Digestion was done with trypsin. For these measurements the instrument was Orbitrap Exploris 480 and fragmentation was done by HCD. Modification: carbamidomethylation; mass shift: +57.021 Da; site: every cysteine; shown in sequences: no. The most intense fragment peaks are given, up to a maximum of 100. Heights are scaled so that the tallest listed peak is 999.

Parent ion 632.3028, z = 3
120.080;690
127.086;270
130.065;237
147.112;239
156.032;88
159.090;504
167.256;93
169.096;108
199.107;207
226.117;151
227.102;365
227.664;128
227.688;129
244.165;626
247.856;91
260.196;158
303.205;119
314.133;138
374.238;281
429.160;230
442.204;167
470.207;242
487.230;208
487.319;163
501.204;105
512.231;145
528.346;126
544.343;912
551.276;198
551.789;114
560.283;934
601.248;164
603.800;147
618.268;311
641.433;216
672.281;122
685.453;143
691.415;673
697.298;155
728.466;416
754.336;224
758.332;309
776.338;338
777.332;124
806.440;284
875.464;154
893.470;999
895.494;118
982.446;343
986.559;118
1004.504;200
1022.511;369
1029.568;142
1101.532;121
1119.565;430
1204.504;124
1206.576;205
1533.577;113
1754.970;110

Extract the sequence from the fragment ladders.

In neutral form, the 3+ precursor at m/z 632.3028 has a mass of 1893.887 Da.

y ions: C-terminus first, starting mass water plus a proton (19.018):
y1 147.112: +128.094 = K
y2 260.196: +113.084 = L/I
y3 374.238: +114.042 = N
y4 487.319: +113.081 = L/I
y5 544.343: +57.024 = G
y6 691.415: +147.072 = F
y7 806.440: +115.025 = D
y8 893.470: +87.030 = S
y9 1022.511: +129.041 = E
y10 1119.565: +97.054 = P
Last y -> MH+ (whole peptide): 775.33 = residues left unassigned

The b ions, taken from the N-terminus, build up from a proton (1.007):
b 226.117: +225.110 = a gap that fits P + Q (order open)
b 487.230: +261.113 = a gap that fits F + N (order open)
b 618.268: +131.038 = M
b 776.338: +158.070 = a gap that fits A + S, or G + T (order open)

These steps get as far as {225.110}{261.113}M{158.070}PESDFGLNLK, leaving the gaps open. Each L may be isoleucine.

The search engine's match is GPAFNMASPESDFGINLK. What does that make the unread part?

GPA weighs 225.111, for the gap of 225.110.
FN weighs 261.111, for the gap of 261.113.
AS weighs 158.069, for the gap of 158.070.
Calculated mass 1893.893 Da; observed 1893.887 Da.

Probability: 99%
Fragment annotation:
120.080,imm. F
127.086,a2
147.112,y1
169.096,int(PA)
199.107,int(PE-CO)
226.117,b3
227.102,int(PE)
244.165,y4 2+
260.196,y2
314.133,int(SPE)
374.238,y3
429.160,int(PESD)
487.230,b5
487.319,y4
544.343,y5
551.276,y10-H2O 2+
560.283,y10 2+
601.248,b6-NH3
603.800,y11 2+
618.268,b6
672.281,b7-NH3
691.415,y6
758.332,b8-H2O
776.338,b8
806.440,y7
875.464,y8-H2O
893.470,y8
1004.504,y9-H2O
1022.511,y9
1119.565,y10